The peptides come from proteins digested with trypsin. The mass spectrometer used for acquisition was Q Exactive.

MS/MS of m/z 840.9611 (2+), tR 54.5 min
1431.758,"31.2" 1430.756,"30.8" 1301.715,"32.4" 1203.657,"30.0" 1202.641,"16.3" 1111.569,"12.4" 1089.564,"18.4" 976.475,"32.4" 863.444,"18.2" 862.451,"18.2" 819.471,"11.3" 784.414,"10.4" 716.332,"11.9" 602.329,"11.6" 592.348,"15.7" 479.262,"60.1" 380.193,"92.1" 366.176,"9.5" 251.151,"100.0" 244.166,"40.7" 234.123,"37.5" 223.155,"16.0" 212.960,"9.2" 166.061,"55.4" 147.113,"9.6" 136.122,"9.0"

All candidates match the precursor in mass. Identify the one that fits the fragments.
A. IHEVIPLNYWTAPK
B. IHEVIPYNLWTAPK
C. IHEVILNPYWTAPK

Option C. Matched b and y ions: 12 for A, 12 for B and 15 for C.

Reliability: very strong, 99%
Annotation:
- y1, 147.113
- a2, 223.155
- y2, 244.166
- b2, 251.151
- int HEV, 366.176
- b3, 380.193
- b4, 479.262
- b5, 592.348
- y5, 602.329
- y13^2, 784.414
- b7, 819.471
- y7, 862.451
- y8, 976.475
- y9, 1089.564
- y10, 1202.641
- y11, 1301.715
- y12, 1430.756
- y12 M+1, 1431.758